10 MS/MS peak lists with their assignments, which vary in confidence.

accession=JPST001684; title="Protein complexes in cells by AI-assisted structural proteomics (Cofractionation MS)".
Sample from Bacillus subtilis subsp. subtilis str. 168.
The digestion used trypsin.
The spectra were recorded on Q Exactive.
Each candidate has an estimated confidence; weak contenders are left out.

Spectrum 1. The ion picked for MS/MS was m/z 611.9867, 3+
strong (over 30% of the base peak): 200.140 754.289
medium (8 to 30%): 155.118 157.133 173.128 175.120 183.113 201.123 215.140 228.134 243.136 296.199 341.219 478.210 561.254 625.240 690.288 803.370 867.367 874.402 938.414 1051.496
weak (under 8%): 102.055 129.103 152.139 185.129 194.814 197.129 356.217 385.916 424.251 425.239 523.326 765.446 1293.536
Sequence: NLLTVLELALEM[+15.9949]C[+71.0371]ER
P(correct): 0.90
From protein: DNA polymerase III PolC-type (polC, P13267) | Observed mass: 1832.938 Da
What each peak is: Imm-E 102.055; int LA-CO 157.133; int TV-CO 173.128; y1 175.120; int TV-H2O 183.113; int LA 185.129; int LT-H2O 197.129; a2 200.140; int TV 201.123; int LT 215.140; b2 228.134; int LE 243.136; b3 341.219; int LEL 356.217; b4-NH3 425.239; y3 478.210; b5-H2O 523.326; y4 625.240; y5-CH4SO 690.288; y5 754.289; b7-H2O 765.446; y6-CH4SO 803.370; y6 867.367; y7 938.414; y8 1051.496

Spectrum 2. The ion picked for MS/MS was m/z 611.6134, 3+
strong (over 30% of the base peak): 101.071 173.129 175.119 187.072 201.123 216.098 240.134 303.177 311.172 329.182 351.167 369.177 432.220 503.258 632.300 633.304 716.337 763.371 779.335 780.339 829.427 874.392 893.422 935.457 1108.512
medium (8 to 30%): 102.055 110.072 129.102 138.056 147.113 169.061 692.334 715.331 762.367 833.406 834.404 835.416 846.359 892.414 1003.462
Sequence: RSGVTEEDIMQHC[+71.0371]EK
P(correct): 0.90
From protein: Long-chain-fatty-acid--CoA ligase (lcfB, O07610) | Observed mass: 1831.818 Da
What each peak is: Imm-Q 101.071; Imm-E 102.055; Imm-H 110.072; y1-H2O 129.102; y1 147.113; b13^2 779.335; y6 846.359; b8 874.392

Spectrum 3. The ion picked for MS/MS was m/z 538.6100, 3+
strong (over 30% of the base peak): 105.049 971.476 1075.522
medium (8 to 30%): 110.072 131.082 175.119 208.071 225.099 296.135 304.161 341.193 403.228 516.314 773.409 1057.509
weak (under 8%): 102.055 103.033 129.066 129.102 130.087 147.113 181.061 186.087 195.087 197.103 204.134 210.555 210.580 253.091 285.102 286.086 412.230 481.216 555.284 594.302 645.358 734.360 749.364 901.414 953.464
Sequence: KADAEKAEQEAAPQK
P(correct): 0.60
Observed mass: 1612.808 Da
What each peak is: Imm-E 102.055; y1-H2O 129.102; y1-NH3 130.087; y1 147.113; b14^2 734.360; b9-H2O 953.464; b9 971.476

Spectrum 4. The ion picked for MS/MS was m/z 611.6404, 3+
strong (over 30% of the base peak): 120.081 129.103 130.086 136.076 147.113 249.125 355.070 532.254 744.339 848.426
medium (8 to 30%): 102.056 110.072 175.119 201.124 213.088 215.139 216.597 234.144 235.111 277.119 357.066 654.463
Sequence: DRM[Oxidation]LPDLQEGDTVLSK
P(correct): 0.90
Bond coverage: 5 of 15 | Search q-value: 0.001 | From protein: DNA topoisomerase 1 (topA, P39814) | Observed mass: 1831.899 Da
What each peak is: Imm-E 102.056; y1-H2O 129.103; y1-NH3 130.086; y1 147.113; int TV 201.124; int PD 213.088; y4-NH3^2 215.139; y2 234.144; b4 532.254; b6 744.339; y8 848.426

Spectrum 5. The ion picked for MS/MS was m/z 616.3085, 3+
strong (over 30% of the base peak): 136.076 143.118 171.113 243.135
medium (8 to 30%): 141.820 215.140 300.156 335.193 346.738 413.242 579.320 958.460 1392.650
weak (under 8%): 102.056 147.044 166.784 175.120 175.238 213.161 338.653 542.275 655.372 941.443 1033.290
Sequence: GIELIEYADTYMLSTK
P(correct): 0.90
Bond coverage: 7 of 15 | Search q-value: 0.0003 | From protein: Segregation and condensation protein B (scpB, P35155) | Observed mass: 1845.904 Da
What each peak is: Imm-E 102.056; Imm-Y 136.076; a2 143.118; b2 171.113; int IE-CO 215.140; int IE 243.135; b3 300.156; y3 335.193; b4 413.242; y5 579.320; b6 655.372; y8-NH3 941.443; y8 958.460

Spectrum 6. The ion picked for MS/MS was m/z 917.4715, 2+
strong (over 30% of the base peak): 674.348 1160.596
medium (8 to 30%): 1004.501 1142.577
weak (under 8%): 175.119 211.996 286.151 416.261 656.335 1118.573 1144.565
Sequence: RYELFAHSGVRDIDR
P(correct): 0.60
Observed mass: 1832.928 Da
What each peak is: y1 175.119; y5-H2O 656.335; y5 674.348; b8 1004.501; b10-H2O 1142.577; b10 1160.596

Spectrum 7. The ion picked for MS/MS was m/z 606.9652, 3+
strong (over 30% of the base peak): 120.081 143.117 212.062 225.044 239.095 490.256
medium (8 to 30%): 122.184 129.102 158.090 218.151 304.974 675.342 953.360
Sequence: ISEM[Oxidation]HGNFIVNAGGASAK
P(correct): 0.60
Observed mass: 1817.874 Da
What each peak is: Imm-F 120.081; y1-H2O 129.102; y2 218.151; y6 490.256; y8 675.342

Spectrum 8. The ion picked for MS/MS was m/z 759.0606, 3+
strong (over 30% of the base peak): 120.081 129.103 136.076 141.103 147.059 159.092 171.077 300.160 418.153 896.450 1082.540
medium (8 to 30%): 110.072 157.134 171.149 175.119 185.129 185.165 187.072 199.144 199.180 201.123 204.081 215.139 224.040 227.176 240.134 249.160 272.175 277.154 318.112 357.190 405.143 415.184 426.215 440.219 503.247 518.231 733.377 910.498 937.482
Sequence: IYYVIVNEAGASVYSASELAR
P(correct): 0.90
Bond coverage: 6 of 20 | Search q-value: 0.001 | From protein: Uncharacterized protein YdcI (ydcI, O31489) | Observed mass: 2274.160 Da
What each peak is: Imm-Y 136.076; y1 175.119; a2 249.160; b2 277.154; b3 440.219; y7 733.377; y8 896.450; y10 1082.540

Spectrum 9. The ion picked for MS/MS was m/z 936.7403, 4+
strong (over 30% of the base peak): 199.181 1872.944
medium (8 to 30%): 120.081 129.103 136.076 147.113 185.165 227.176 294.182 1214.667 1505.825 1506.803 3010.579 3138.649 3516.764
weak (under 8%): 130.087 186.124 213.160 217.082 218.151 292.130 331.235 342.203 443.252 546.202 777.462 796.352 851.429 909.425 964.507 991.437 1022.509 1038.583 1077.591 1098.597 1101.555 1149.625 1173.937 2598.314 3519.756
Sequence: LIDTYQFMEPLREFAAQGKPMFGTC[+71.0371]AGLIILAK
P(correct): 0.90
From protein: Pyridoxal 5'-phosphate synthase subunit PdxT (pdxT, P37528) | Observed mass: 3742.932 Da
What each peak is: Imm-F 120.081; y1-H2O 129.103; y1-NH3 130.087; Imm-Y 136.076; y1 147.113; a2 199.181; y2 218.151; b2 227.176; y3 331.235; b3 342.203; b4 443.252; y14 1505.825; y27 3010.579; y28 3138.649

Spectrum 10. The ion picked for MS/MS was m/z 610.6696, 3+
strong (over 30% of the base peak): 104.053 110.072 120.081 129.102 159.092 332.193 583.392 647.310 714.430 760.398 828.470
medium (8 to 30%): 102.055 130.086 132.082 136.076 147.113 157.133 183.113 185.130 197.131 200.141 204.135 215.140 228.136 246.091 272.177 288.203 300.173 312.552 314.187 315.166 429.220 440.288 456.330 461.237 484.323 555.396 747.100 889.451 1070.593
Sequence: RITIVMNLELWEQGK
P(correct): 0.99
Bond coverage: 11 of 14 | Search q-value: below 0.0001 | From protein: HPr kinase/phosphorylase (hprK, O34483) | Observed mass: 1828.987 Da
What each peak is: Imm-E 102.055; Imm-M 104.053; y1-H2O 129.102; y1-NH3 130.086; y1 147.113; Imm-W 159.092; int NL-CO 200.141; y2 204.135; int IT 215.140; int NL 228.136; int MN 246.091; y3-NH3 315.166; y3 332.193; a4 456.330; y4 461.237; b4 484.323; a5 555.396; b5 583.392; y5 647.310; b6 714.430; y6 760.398; b7 828.470; y7 889.451; b9 1070.593